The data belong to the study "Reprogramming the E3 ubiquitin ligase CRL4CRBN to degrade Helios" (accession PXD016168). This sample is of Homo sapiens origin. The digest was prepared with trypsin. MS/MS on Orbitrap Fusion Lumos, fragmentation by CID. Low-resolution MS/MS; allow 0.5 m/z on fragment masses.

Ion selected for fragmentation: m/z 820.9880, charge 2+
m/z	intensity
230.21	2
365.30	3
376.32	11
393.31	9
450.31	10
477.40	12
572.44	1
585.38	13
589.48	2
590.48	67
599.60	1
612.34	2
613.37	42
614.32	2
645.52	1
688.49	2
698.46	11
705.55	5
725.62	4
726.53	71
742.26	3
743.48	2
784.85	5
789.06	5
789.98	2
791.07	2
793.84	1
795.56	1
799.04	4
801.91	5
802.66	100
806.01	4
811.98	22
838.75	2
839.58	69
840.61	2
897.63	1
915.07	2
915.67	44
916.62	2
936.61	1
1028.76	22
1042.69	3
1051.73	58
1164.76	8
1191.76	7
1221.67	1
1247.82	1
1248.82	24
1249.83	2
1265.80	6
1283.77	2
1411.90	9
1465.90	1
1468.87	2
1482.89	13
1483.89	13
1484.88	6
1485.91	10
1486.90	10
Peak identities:
- y5, 802.66
- b4, 726.53
- b5, 839.58
- y3, 590.48
- b7, 1051.73
- y6, 915.67
- b3, 613.37
- y9, 1248.82
- y7, 1028.76
- prec-H2O²⁺, 811.98
- a3, 585.38
- y2, 477.40
- y1, 376.32
- a4, 698.46
- b2, 450.31
- b1, 393.31
- b8, 1164.76
- y8, 1191.76
- b9, 1265.80
- y4, 705.55
- a1, 365.30
- b5 13C, 840.61
- y6 13C, 916.62
- y9 13C, 1249.83
- b3 13C, 614.32
- y6-H2O, 897.63
- b6, 936.61
Call: (+229.16)-YGYILPDITK(+229.16)
Certainty: 0.99
Could also be: none close
Theoretical neutral mass: 1639.9591 Da | Share of listed intensity explained: 83% | Cleavages seen: 9 of 9 | Taxon: Homo sapiens | Order not fixed by the main ion series: none